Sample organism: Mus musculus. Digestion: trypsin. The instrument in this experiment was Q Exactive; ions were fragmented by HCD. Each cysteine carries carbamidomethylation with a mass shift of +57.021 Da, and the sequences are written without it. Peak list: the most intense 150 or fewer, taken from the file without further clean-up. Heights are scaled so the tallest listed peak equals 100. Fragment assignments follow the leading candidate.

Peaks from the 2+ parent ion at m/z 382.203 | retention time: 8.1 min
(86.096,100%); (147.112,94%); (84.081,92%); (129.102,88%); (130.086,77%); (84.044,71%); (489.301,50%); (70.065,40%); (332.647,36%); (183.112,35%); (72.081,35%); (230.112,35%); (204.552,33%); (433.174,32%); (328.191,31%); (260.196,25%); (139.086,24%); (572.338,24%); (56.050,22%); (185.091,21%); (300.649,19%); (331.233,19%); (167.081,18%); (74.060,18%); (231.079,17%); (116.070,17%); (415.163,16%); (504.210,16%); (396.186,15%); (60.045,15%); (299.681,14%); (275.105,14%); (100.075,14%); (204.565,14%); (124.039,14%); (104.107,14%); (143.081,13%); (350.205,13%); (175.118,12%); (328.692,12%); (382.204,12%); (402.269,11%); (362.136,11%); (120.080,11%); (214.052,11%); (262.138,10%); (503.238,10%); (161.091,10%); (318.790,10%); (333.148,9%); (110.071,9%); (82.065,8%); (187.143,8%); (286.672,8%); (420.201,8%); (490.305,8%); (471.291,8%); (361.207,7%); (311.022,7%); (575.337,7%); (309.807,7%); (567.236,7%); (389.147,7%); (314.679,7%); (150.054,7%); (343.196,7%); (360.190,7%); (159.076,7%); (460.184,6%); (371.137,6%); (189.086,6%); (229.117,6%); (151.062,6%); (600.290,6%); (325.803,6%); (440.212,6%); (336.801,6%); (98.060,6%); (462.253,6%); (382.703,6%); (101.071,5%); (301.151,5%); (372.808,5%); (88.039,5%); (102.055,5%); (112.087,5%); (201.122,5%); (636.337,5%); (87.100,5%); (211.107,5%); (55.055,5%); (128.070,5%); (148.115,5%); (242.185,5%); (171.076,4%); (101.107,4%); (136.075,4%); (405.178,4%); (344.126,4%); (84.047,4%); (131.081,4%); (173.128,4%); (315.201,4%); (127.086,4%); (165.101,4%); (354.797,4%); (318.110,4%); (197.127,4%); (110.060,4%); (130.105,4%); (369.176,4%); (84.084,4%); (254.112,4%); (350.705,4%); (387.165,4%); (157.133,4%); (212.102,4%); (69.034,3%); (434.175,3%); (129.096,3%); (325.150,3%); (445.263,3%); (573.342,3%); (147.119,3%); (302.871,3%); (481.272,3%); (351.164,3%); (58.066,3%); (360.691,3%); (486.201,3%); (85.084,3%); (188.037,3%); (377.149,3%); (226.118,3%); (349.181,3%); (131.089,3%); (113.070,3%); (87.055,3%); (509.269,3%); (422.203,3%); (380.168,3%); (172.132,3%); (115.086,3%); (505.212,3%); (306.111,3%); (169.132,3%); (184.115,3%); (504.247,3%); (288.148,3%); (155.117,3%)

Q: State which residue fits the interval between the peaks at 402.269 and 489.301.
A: They sit 87.032 apart, and that matches serine (S) (residue mass 87.032).

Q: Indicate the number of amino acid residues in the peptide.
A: Number of residues: 7.

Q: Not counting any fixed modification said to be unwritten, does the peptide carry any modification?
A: Yes, as follows: an acetaldehyde adduct on the N-terminus and oxidation on M2.

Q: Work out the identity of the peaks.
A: 147.11 y1 +K | 260.20 y2 +L | 331.23 y3 +A | 402.27 y4 +A | 489.30 y5 +S | 636.34 y6 +M[+15.9949] | 128.07 b1 +[+26.0157]-T | 275.11 b2 +M[+15.9949] | 362.14 b3 +S | 433.17 b4 +A | 504.21 b5 +A | 129.10 y1-H2O | 130.09 y1-NH3 | 242.19 y2-H2O | 471.29 y5-H2O | 572.34 y6-CH4SO | 211.11 b2-CH4SO | 344.13 b3-H2O | 369.18 b4-CH4SO | 415.16 b4-H2O | 440.21 b5-CH4SO | 486.20 b5-H2O | 100.08 a1 | 405.18 a4 | 350.21 p-CH4SO^2 | 382.20 p^2 | 212.10 internal-SAA-H2O | 230.11 internal-SAA | 306.11 internal-M[+15.9949]SA | 343.20 internal-SAAL | 377.15 internal-M[+15.9949]SAA | 60.05 imm S | 74.06 imm T | 84.08 imm K-NH3 | 86.10 imm L/I | 101.11 imm K | 85.08 imm K-NH3 isotope | 87.10 imm L/I isotope | 130.11 y1-H2O isotope | 131.09 y1-NH3 isotope | 148.12 y1 isotope | 350.71 p-CH4SO^2 isotope | 382.70 p^2 isotope | 434.18 b4 isotope | 490.31 y5 isotope | 505.21 b5 isotope | 573.34 y6-CH4SO isotope

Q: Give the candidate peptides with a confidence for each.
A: [+26.0157]-TM[+15.9949]SAALK
Posterior probability: 0.90
Alternative assignments: none found

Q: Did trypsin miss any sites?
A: None were missed.

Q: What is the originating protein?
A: Lipoamide acyltransferase component of branched-chain alpha-keto acid dehydrogenase complex, mitochondrial (Dbt, P53395), residues 266 to 272.

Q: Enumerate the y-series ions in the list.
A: y1, y2, y3, y4, y5 and y6.